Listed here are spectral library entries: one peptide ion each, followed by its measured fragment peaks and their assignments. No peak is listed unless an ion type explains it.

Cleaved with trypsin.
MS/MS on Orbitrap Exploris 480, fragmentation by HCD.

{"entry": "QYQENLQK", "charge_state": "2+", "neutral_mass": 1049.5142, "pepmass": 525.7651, "masses": [101.071, 129.103, 130.087, 136.076, 147.114, 257.162, 258.145, 264.136, 274.121, 275.103, 275.173, 292.131, 371.199, 388.259, 402.181, 403.164, 502.303, 516.762, 531.224, 532.212, 613.335, 614.322, 631.344, 645.264, 741.387, 742.378, 758.356, 759.405, 886.409, 922.469], "heights": [508, 431, 174, 315, 414, 149, 328, 276, 119, 150, 208, 105, 131, 159, 83, 261, 276, 999, 101, 87, 127, 112, 496, 329, 98, 517, 289, 483, 141, 119], "ion": ["a1", "y1-H2O", "y1-NH3", "immonium Y", "y1", "y2-H2O", "y2-NH3", "a2", "b2-H2O", "b2-NH3", "y2", "b2", "y6-H2O 2+", "y3", "b3-H2O", "b3-NH3", "y4", "prec-H2O 2+", "b4-H2O", "b4-NH3", "y5-H2O", "y5-NH3", "y5", "b5-H2O", "y6-H2O", "y6-NH3", "b6-H2O", "y6", "b7-H2O", "y7"]}
Estimated probability: 99%

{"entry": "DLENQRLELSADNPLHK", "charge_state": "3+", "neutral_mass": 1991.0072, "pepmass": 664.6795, "masses": [110.072, 129.103, 130.087, 147.113, 201.124, 229.120, 284.175, 494.318, 723.387, 794.429, 817.937, 873.952, 881.456, 882.462, 994.543, 998.493], "heights": [208, 850, 168, 420, 999, 248, 145, 135, 161, 174, 305, 216, 270, 627, 120, 213], "ion": ["immonium H", "y1-H2O", "y1-NH3", "y1", "a2", "b2", "y2", "y4", "y6", "y7", "y14 2+", "y15-NH3 2+", "y8", "y15 2+", "y9", "b8"]}
Estimated probability: 99%

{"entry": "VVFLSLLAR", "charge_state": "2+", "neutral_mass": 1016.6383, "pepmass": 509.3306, "masses": [120.081, 171.150, 175.119, 199.146, 346.216, 559.359, 672.443, 819.515], "heights": [373, 556, 106, 286, 131, 545, 369, 999], "ion": ["immonium F", "a2", "y1", "b2", "b3", "y5", "y6", "y7"]}
Estimated probability: 99%

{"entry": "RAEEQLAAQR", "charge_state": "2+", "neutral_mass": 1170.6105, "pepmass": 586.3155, "masses": [112.087, 157.110, 158.094, 175.120, 286.152, 340.161, 357.189, 399.712, 486.229, 577.304, 577.803, 614.293, 686.394, 727.377, 770.418, 798.407, 815.442, 841.457, 869.452, 944.492, 997.507, 1015.515], "heights": [88, 93, 43, 693, 55, 53, 96, 87, 59, 109, 999, 98, 119, 89, 53, 192, 103, 52, 152, 47, 149, 193], "ion": ["immonium R-NH3", "y1-H2O", "y1-NH3", "y1", "y2-NH3", "b3-NH3", "b3", "b7 2+", "b4", "prec-H2O 2+", "prec-NH3 2+", "b5", "y6", "b6", "a7", "b7", "y7", "a8", "b8", "y8", "b9", "y9"]}
Estimated probability: 99%

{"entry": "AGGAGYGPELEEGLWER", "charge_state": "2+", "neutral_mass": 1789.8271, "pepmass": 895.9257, "masses": [136.076, 175.120, 186.089, 286.151, 314.146, 375.167, 490.243, 516.224, 629.308, 629.815, 660.347, 789.392, 918.442, 1031.515, 1257.614, 1314.636, 1315.639, 1477.691], "heights": [401, 212, 213, 174, 181, 127, 223, 205, 160, 208, 235, 250, 334, 341, 782, 993, 999, 166], "ion": ["immonium Y", "y1", "b3", "y2-H2O", "b5", "int(GYGP)", "y3", "b7-H2O", "y10 2+", "y10 2+ isotope", "y5", "y6", "y7", "y8", "y10", "y11", "y11 isotope", "y12"]}
Estimated probability: 99%

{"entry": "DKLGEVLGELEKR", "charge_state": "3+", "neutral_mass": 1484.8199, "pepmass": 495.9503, "masses": [102.055, 159.077, 175.120, 187.072, 226.120, 244.130, 286.142, 300.157, 303.215, 339.204, 357.216, 366.209, 399.227, 422.750, 432.258, 457.609, 472.284, 543.281, 545.343, 565.317, 621.858, 642.349, 674.386, 731.408, 844.492], "heights": [108, 213, 152, 123, 233, 131, 123, 139, 177, 99, 103, 147, 82, 152, 156, 93, 92, 117, 263, 307, 293, 299, 123, 999, 390], "ion": ["immonium E", "int(GE-CO)", "y1", "int(GE)", "b2-H2O", "b2", "int(GEV)", "int(LGE)", "y2", "b3-H2O", "b3", "y6 2+", "int(LGEV)", "y7 2+", "y3", "y12 3+", "y8 2+", "b5", "y4", "y10 2+", "y11 2+", "b6", "y5", "y6", "y7"]}
Estimated probability: 99%